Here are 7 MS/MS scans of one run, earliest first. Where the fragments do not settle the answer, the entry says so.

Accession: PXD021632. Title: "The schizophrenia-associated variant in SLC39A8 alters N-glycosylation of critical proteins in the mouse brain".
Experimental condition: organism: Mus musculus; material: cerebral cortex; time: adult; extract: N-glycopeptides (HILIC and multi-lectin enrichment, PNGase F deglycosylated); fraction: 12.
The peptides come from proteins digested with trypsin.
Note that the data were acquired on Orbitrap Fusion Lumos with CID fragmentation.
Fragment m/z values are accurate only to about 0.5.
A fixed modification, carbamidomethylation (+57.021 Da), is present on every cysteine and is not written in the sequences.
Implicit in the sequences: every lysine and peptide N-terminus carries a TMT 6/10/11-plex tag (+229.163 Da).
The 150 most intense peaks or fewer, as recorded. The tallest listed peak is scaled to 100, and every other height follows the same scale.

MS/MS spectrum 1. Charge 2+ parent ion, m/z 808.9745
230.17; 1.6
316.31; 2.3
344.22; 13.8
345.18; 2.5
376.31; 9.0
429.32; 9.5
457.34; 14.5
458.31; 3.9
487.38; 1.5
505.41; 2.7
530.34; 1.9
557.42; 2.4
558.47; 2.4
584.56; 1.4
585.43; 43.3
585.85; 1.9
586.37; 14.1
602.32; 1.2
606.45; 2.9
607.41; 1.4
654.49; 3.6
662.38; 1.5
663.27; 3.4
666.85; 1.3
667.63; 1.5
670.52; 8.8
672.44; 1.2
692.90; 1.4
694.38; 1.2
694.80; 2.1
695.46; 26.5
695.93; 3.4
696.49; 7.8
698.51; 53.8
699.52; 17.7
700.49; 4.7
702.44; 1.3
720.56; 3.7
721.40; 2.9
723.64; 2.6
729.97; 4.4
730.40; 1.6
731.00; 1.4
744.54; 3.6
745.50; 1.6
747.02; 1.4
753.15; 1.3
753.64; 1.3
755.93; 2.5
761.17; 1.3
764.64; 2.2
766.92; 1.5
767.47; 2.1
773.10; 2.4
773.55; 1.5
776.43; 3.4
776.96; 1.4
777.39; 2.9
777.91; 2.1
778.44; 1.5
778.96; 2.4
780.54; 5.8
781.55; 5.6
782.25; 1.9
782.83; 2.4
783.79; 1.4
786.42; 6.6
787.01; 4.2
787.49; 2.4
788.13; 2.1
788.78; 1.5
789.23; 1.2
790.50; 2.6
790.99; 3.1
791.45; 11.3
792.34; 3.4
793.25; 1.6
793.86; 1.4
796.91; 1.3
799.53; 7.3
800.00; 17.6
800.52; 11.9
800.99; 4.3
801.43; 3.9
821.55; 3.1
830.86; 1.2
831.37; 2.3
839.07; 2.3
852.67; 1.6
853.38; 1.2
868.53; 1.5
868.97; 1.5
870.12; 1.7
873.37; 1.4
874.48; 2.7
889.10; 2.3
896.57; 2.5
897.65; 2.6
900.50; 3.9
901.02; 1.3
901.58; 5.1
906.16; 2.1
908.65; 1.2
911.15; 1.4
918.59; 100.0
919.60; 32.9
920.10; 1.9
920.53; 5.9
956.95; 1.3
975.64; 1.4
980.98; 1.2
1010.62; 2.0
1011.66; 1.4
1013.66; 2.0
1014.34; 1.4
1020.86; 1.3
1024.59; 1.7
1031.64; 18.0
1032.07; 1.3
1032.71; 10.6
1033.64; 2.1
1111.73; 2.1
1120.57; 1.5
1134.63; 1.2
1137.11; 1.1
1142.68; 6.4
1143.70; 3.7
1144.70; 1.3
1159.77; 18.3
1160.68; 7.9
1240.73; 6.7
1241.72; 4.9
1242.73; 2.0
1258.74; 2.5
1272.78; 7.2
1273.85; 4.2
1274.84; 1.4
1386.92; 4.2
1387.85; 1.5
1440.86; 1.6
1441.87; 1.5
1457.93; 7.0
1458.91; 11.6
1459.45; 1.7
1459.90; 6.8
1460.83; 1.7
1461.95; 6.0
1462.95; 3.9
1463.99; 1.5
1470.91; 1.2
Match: NIQLPTNTEK at M+1, 99%
Mods: only the fixed ones
Chemical formula: C65[13C]8H124N16[15N]2O22
Bond coverage: 9 of 9
Assigned peaks: 918.59 is y6, 698.51 is b4, 585.43 is b3, 919.60 is y6 M+1, 1159.77 is y8, 1031.64 is y7, 699.52 is b4 M+1, 457.34 is b2, 344.22 is b1, 429.32 is a2, 376.31 is y1, 670.52 is a4, 1160.68 is y8 M+1, 799.53 is precursor-H2O 2+, 1272.78 is y9, 1240.73 is b9, 1142.68 is y8-NH3, 901.58 is y6-NH3, 1241.72 is b9 M+1, 1273.85 is y9 M+1, 458.31 is b2 M+1, 900.50 is y6-H2O, 720.56 is y4, 1143.70 is y8-NH3 M+1, 821.55 is y5, 606.45 is y3, 505.41 is y2, 896.57 is b6, 557.42 is a3, 316.31 is a1, 1111.73 is b8, 607.41 is y3 M+1

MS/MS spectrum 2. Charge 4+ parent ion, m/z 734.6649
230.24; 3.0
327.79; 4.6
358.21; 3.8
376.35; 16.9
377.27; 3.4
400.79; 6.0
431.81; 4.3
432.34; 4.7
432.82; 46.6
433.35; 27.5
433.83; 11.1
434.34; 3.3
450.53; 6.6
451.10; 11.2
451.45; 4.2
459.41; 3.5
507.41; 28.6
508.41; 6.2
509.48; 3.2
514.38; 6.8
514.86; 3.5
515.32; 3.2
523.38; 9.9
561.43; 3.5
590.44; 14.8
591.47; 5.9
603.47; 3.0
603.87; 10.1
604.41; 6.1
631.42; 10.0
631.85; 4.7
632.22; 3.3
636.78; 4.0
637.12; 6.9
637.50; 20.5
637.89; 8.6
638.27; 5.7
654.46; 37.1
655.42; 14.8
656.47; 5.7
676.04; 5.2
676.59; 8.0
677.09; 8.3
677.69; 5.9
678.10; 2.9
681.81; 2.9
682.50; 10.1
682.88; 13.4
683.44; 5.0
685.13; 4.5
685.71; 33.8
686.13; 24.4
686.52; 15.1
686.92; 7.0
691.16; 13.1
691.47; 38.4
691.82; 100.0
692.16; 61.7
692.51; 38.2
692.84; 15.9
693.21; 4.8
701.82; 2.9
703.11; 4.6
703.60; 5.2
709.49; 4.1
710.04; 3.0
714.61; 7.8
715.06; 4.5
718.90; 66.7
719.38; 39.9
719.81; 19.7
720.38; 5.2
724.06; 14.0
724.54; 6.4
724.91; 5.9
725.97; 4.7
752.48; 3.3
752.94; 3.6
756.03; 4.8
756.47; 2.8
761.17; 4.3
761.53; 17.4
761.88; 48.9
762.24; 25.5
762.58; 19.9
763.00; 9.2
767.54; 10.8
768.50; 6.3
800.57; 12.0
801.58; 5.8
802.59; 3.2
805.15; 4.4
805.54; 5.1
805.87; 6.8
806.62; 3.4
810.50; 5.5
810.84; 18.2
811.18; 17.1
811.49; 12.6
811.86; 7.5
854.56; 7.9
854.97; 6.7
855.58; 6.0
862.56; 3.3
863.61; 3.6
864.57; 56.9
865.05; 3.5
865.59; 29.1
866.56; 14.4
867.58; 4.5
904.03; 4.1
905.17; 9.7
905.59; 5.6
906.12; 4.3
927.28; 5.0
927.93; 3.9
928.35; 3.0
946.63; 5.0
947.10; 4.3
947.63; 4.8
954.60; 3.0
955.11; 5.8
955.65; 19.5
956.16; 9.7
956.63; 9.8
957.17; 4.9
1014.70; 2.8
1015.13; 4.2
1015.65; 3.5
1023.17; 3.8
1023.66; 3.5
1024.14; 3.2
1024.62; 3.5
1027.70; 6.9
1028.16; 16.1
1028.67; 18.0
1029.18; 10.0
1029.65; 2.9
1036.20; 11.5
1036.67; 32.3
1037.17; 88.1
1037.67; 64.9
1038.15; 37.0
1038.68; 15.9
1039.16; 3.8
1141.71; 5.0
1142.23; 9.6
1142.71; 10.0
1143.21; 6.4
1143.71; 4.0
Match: PKPPKNESLETYPLM(+15.99)MK, 60%; else PKPPKNESLETYPLMM(+15.99)K, 25%
Assigned peaks under the best match: 691.82 is b12 3+, 864.57 is y5, 761.88 is b14 3+, 432.82 is y5 2+, 719.38 is y14 3+, 654.46 is y3, 1036.67 is b12 2+, 507.41 is y2, 686.13 is y9 2+, 637.50 is b11 3+ or y3-NH3, 810.84 is b15 3+, 376.35 is y1, 655.42 is y3 M+1, 724.06 is b13 3+, 767.54 is y4, 768.50 is y4 M+1, 508.41 is y2 M+1, 377.27 is y1 M+1

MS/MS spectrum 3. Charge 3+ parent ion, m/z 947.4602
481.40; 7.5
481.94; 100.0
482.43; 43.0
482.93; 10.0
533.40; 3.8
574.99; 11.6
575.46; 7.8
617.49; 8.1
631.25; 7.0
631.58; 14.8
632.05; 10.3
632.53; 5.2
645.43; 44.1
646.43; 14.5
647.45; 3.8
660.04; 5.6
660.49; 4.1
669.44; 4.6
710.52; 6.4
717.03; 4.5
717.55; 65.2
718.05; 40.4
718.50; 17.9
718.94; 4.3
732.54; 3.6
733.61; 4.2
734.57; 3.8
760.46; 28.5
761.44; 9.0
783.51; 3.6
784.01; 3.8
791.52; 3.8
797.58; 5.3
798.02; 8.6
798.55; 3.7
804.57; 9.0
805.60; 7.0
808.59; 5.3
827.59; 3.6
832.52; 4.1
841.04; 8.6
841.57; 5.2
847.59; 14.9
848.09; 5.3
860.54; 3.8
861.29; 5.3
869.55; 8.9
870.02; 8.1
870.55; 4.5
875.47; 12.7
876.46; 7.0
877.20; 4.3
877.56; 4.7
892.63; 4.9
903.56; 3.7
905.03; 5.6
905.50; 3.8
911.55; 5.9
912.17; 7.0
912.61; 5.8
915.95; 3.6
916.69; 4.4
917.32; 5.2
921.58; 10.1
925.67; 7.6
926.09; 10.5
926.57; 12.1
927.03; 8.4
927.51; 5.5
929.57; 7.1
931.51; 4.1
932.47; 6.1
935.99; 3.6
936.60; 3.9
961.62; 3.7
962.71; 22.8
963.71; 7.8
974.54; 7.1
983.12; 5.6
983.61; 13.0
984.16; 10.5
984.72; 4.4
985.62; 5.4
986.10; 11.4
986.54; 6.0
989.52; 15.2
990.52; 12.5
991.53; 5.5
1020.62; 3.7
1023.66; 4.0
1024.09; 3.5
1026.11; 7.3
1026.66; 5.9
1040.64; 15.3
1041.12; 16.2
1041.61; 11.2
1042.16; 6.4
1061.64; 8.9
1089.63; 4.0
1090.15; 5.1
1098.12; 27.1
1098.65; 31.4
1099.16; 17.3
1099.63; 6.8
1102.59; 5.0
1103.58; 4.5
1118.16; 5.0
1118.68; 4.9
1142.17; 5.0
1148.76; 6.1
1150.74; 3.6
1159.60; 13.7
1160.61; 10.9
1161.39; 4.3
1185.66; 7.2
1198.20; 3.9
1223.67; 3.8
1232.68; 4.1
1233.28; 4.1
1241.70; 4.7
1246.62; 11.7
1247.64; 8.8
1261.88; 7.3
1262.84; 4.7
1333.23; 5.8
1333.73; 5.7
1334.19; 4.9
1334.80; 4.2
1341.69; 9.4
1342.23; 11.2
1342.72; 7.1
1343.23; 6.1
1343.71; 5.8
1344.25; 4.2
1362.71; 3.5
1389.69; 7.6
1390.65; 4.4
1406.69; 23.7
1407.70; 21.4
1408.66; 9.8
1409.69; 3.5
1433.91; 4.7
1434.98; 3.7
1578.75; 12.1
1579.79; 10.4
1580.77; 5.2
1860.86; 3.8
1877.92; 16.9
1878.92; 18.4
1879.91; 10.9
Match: FKLDWLGN(+0.98)CSGLNDDSYGYR at M+1, 90%
Mods: deamidation on N8
Chemical formula: C121[13C]8H189N29[15N]2O39S
Bond coverage: 13 of 19
Assigned peaks: 481.94 is b4 2+, 717.55 is b8 2+ or b2-NH3, 645.43 is y5, 760.46 is y6, 1098.12 is b15 2+, 1406.69 is y12, 962.71 is b4, 1407.70 is y12 M+1, 1878.92 is y16 M+1, 1877.92 is y16, 1040.64 is b14 2+, 989.52 is y8, 847.59 is b3, 631.58 is b6 2+, 646.43 is y5 M+1, 1159.60 is y10, 875.47 is y7, 1578.75 is y14, 1246.62 is y11, 574.99 is b5 2+, 1160.61 is y10 M+1, 926.09 is b12 2+, 1579.79 is y14 M+1, 869.55 is b11 2+, 1247.64 is y11 M+1, 841.04 is b10 2+, 963.71 is b4 M+1, 1261.88 is b6, 876.46 is y7 M+1, 1148.76 is b5, 1333.23 is b19 2+, 983.12 is b13 2+, 1102.59 is y9, 1433.91 is b8, 1262.84 is b6 M+1, 1434.98 is b8 M+1

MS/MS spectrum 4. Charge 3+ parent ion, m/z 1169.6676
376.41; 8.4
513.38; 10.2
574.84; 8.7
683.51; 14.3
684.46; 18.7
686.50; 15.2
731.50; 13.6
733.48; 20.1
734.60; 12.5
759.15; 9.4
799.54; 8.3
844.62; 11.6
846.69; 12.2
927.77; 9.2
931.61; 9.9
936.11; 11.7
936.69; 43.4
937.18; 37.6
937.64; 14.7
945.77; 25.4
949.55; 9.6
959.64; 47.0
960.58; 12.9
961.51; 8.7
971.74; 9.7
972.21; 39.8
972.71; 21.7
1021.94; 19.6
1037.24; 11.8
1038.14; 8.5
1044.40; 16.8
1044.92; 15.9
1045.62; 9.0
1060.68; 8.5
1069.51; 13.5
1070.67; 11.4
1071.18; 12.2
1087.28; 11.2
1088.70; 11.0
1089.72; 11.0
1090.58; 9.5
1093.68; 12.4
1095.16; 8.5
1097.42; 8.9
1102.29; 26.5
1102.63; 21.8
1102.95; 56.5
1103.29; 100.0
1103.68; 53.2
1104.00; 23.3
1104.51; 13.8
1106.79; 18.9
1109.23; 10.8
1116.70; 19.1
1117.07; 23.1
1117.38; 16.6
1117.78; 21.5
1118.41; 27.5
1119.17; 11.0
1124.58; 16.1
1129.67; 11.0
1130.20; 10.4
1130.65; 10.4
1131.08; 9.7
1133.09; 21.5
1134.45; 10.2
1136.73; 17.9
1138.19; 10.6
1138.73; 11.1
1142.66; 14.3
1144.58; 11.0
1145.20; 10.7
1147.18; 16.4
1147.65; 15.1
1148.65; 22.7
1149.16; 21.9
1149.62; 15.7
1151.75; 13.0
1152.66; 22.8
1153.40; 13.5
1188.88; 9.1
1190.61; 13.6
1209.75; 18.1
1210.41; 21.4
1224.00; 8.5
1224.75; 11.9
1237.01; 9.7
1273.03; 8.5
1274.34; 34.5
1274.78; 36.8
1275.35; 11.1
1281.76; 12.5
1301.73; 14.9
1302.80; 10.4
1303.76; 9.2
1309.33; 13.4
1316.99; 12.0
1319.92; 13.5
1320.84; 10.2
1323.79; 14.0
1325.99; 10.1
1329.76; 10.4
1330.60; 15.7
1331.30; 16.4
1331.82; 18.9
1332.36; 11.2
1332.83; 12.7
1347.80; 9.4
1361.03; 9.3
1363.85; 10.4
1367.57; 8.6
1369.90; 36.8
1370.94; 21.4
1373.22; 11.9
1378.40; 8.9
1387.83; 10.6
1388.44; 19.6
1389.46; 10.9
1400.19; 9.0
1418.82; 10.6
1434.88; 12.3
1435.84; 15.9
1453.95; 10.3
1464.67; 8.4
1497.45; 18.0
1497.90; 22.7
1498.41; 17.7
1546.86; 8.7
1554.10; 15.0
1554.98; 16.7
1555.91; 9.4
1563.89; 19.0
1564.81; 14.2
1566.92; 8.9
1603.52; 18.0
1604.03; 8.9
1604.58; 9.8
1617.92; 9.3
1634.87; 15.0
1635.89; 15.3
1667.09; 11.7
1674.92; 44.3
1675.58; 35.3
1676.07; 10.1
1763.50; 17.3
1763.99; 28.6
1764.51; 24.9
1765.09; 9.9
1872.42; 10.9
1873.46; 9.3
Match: AVISMLN(+0.98)ETMNEAPEETKIVIKK at M+1, 85%
Mods: deamidation on N7
Chemical formula: C144[13C]16H273N31[15N]4O46S2
Bond coverage: 16 of 22
Assigned peaks: 959.64 is b7, 936.69 is y10 2+, 972.21 is y11 2+, 1274.34 is y16 2+, 945.77 is y4, 733.48 is y2, 1388.44 is y18 2+, 1563.89 is b12, 1331.82 is y17 2+, 1209.75 is y15 2+, 1603.52 is y22 2+, 1497.45 is y20 2+, 1635.89 is b13 M+1, 1634.87 is b13, 1554.10 is y21 2+, 1564.81 is b12 M+1, 731.50 is b5, 960.58 is b7 M+1, 734.60 is y2 M+1, 1093.68 is y13 2+, 846.69 is y3, 1224.75 is b18 2+, 844.62 is b6, 1088.70 is b8, 1453.95 is y19 2+, 513.38 is b3, 376.41 is y1

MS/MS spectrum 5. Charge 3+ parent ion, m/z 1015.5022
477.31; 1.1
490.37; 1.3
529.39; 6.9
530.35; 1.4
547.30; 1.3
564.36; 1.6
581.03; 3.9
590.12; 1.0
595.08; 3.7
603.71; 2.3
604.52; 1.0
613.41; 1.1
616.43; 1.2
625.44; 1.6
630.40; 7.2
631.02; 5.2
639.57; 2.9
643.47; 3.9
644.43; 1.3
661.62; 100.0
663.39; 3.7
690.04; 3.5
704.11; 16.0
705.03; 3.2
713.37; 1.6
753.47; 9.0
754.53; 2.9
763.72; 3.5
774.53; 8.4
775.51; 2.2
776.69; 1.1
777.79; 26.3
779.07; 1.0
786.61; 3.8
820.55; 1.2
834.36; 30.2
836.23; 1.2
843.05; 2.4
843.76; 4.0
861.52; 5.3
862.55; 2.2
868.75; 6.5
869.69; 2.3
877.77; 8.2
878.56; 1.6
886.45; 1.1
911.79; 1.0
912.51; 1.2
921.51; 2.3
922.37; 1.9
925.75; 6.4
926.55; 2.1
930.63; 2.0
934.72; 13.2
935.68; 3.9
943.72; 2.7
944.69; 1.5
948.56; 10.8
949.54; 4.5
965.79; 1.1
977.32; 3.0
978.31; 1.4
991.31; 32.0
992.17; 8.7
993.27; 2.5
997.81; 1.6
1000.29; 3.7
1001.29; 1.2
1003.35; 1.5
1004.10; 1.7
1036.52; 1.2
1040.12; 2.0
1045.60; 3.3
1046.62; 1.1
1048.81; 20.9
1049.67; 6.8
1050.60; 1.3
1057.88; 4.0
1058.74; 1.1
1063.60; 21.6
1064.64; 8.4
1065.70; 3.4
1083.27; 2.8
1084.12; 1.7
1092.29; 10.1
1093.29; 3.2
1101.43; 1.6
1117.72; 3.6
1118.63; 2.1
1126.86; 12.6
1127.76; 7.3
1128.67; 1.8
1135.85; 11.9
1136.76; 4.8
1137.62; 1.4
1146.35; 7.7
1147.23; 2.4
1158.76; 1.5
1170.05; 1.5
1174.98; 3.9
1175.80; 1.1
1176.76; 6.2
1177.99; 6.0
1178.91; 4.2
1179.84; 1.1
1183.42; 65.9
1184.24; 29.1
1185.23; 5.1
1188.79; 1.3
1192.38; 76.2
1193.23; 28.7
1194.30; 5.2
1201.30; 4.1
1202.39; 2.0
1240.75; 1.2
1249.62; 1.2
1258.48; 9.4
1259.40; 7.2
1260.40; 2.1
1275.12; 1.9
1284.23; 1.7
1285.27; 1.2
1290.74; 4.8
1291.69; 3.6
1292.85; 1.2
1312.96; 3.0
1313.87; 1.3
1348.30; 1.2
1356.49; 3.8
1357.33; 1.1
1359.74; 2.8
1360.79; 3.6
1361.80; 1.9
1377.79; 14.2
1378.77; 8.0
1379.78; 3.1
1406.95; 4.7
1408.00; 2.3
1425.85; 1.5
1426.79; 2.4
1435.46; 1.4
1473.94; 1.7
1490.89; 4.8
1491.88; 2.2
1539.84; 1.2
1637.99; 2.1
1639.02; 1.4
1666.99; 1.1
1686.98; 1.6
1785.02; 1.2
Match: unidentified

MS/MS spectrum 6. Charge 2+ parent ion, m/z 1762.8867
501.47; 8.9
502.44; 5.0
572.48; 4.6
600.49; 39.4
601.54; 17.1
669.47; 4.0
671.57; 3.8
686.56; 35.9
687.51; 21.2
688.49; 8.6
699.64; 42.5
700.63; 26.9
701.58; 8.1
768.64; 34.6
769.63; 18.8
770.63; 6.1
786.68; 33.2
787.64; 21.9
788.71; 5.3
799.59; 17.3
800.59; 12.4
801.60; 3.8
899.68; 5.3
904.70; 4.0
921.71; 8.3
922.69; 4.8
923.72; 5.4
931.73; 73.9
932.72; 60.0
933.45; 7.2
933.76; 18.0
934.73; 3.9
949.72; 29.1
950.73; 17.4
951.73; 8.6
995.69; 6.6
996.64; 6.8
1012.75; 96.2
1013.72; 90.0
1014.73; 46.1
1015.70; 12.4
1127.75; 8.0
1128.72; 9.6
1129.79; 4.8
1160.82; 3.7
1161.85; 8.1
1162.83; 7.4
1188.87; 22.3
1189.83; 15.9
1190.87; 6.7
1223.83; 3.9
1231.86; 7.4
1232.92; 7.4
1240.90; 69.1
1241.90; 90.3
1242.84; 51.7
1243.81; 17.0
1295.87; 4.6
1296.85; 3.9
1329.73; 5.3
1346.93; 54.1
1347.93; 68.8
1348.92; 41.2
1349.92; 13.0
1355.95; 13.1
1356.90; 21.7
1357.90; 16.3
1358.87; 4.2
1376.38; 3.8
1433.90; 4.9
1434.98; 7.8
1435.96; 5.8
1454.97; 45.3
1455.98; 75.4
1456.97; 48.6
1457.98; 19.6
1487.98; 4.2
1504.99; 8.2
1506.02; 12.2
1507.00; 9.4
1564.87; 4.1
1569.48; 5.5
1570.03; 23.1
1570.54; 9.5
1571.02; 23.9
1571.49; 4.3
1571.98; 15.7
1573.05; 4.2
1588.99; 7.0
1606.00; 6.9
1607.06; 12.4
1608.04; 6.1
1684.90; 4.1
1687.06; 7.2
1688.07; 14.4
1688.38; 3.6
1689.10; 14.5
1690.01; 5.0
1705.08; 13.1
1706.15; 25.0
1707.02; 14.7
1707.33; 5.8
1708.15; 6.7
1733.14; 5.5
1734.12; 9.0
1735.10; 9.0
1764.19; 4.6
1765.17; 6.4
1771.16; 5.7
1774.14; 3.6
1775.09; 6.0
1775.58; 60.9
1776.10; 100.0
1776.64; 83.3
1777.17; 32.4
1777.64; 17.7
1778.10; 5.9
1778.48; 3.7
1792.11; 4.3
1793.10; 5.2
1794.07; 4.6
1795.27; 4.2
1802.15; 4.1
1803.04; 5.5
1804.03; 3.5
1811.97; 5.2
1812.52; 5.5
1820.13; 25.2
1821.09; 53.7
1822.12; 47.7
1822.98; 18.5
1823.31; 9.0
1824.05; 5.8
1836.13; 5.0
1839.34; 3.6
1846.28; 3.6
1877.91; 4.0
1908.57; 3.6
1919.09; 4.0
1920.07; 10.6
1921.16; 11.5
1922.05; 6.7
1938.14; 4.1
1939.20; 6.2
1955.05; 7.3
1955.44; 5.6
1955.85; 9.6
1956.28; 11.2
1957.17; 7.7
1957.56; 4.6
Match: LSAVVSYPNADSATVSYDVDLDNVLPEWVR at M+1, 70%; else LSAVVSYPN(+0.98)ADSATVSYDVDLDNVLPEWVR, 20%; else LSAVVSYPNADSATVSYDVDLDN(+0.98)VLPEWVR, 10%
Assigned peaks under the best match: 1012.75 is y8, 931.73 is b7-H2O, 1240.90 is y10, 1346.93 is b11, 1454.97 is y12, 699.64 is b5, 600.49 is b4, 686.56 is y5, 768.64 is b6-H2O, 786.68 is b6, 949.72 is b7, 1820.13 is y15, 1570.03 is y13, 787.64 is b6 M+1, 687.51 is y5 M+1, 769.63 is b6-H2O M+1, 950.73 is b7 M+1, 799.59 is y6, 601.54 is b4 M+1, 1688.07 is b15-NH3, 1705.08 is b15, 1355.95 is y11, 501.47 is b3, 921.71 is a7, 1504.99 is b13, 1127.75 is y9, 1231.86 is b10, 1687.06 is b15-H2O, 1588.99 is b14-NH3, 1606.00 is b14, 995.69 is y8-NH3, 1775.09 is b16-NH3, 1733.14 is y14, 1803.04 is y15-NH3, 1793.10 is b16 M+1, 1433.90 is b12, 1792.11 is b16, 1487.98 is b13-NH3, 1938.14 is b17-NH3, 669.47 is y5-NH3, 1919.09 is y16, 1223.83 is y10-NH3, 671.57 is a5, 1160.82 is b9, 1774.14 is b16-H2O, 1804.03 is y15-NH3 M+1

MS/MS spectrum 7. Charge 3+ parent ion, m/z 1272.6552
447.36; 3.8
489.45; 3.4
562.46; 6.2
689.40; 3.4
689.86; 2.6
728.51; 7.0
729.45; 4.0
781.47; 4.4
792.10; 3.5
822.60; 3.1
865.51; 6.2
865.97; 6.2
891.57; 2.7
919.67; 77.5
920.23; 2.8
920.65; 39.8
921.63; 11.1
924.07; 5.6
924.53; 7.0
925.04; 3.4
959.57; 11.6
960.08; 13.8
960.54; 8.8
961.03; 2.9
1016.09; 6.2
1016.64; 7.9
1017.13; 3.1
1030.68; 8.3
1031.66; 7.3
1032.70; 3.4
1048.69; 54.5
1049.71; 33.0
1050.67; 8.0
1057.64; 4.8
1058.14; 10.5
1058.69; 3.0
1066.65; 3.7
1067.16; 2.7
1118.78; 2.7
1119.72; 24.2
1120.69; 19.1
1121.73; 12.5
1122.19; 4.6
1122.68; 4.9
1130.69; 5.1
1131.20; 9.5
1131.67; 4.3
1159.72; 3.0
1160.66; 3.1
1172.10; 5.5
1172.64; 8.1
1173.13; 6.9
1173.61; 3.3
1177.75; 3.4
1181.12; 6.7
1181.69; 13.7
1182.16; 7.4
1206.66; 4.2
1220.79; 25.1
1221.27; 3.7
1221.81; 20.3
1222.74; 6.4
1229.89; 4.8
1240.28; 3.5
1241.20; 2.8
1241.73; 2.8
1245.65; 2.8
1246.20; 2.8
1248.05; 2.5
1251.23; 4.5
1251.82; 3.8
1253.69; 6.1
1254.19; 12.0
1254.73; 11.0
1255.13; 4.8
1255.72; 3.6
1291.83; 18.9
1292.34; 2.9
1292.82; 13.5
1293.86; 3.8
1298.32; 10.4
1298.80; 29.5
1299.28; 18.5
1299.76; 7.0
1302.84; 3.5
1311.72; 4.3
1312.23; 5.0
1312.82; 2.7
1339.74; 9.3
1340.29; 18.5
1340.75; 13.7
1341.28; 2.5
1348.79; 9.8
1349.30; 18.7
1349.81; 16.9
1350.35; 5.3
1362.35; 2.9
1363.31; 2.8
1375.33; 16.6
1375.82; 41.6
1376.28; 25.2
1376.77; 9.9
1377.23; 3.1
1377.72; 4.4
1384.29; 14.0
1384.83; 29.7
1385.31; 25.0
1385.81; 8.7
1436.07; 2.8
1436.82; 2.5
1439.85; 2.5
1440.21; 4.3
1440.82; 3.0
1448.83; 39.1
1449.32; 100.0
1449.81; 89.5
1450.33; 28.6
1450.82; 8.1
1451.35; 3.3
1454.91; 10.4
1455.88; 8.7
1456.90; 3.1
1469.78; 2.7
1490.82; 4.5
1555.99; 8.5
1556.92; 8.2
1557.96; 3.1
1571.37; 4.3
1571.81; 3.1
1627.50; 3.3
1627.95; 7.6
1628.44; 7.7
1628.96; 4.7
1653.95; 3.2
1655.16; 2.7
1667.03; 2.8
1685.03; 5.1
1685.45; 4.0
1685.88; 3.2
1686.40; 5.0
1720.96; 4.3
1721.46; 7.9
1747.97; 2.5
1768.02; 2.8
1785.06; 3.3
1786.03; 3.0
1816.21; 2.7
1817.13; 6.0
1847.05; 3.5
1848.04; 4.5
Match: VENHYDFQDIASVVALTQTYATAEPFIDAK at M+1, 50%; else VENHYDFQDIASVVALTQ(+0.98)TYATAEPFIDAK, 30%
Assigned peaks under the best match: 919.67 is y6, 1048.69 is y7, 1448.83 is b24 2+, 1049.71 is y7 M+1, 1220.79 is y9, 1119.72 is y8, 1120.69 is y8 M+1, 1291.83 is y10, 1375.33 is b23-H2O 2+, 1384.29 is b23 2+, 959.57 is b15 2+ or a6, 1454.91 is y11, 1298.32 is b21 2+, 1348.79 is b22 2+, 1339.74 is b22-H2O 2+, 1455.88 is y11 M+1, 1555.99 is y12, 1030.68 is y7-H2O, 1556.92 is y12 M+1, 562.46 is y3, 1016.09 is b16 2+, 1130.69 is b18 2+, 1490.82 is b10, 1848.04 is b14 M+1, 447.36 is y2, 1066.65 is b17 2+, 1847.05 is b14, 1627.50 is b27 2+, 1785.06 is y14, 822.60 is y5, 1786.03 is y14 M+1, 1768.02 is y14-NH3, 1245.65 is b8-NH3, 1747.97 is b13